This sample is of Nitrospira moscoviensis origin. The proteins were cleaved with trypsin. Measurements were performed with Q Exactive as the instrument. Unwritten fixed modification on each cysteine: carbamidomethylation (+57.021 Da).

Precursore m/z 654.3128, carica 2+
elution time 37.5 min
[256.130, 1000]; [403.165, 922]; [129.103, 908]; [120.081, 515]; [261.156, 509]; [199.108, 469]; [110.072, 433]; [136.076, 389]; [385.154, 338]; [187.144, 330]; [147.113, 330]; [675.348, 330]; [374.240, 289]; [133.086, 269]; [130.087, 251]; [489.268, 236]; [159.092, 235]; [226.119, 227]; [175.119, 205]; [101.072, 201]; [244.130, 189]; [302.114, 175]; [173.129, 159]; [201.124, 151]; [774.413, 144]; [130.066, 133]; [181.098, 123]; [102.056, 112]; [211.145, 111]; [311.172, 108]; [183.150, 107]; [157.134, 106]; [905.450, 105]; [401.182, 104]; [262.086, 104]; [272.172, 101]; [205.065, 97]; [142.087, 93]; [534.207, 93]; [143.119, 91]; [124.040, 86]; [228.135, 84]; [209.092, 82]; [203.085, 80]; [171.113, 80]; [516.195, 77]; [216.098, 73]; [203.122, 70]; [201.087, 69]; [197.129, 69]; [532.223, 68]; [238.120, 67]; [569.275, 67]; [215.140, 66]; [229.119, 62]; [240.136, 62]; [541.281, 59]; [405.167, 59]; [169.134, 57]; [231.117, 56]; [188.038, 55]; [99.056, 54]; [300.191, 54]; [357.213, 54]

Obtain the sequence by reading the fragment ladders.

The precursor m/z of 654.3128 at charge 2+ translates to a neutral mass of 1306.611 Da.

y-ion ladder, read starting at the C-terminus, from H2O plus a proton (19.018):
y1 147.113: +128.095 = K
y2 261.156: +114.043 = N
y3 374.240: +113.084 = L/I
y4 489.268: +115.028 = D
y5 675.348: +186.080 = W
y6 774.413: +99.065 = V
y7 905.450: +131.037 = M
Going from the last y ion to the whole peptide (MH+): 402.17 = residues left unassigned

In the b series, reading runs from the N-terminus and begins at a proton (1.007):
b1 142.087: +141.080 = L/I with the terminal +27.99
b2 199.108: +57.021 = G
b3 256.130: +57.022 = G
b4 403.165: +147.035 = M(+15.99)
b5 534.207: +131.042 = M

Assigned peptide (fo)-LGGM(ox)MVWDLNK, theoretical mass 1306.605 Da. Note that the steps do not separate L from I.

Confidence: 0.90
Annotated peaks:
129.103,y1-H2O
130.087,y1-NH3
142.087,b1
147.113,y1
159.092,W immonium
171.113,a2
181.098,b2-H2O
199.108,b2
201.124,DL-CO internal
203.122,MV-CO internal
205.065,GM(ox) internal
228.135,a3
229.119,DL internal
231.117,MV internal
238.120,b3-H2O
244.130,y2-NH3
256.130,b3
261.156,y2
262.086,GGM(ox) internal
302.114,WD internal
357.213,y3-NH3
374.240,y3
385.154,b4-H2O
401.182,VWD internal
403.165,b4
489.268,y4
516.195,b5-H2O
532.223,MVWD internal
534.207,b5
569.275,b6-CH4SO
675.348,y5
774.413,y6
905.450,y7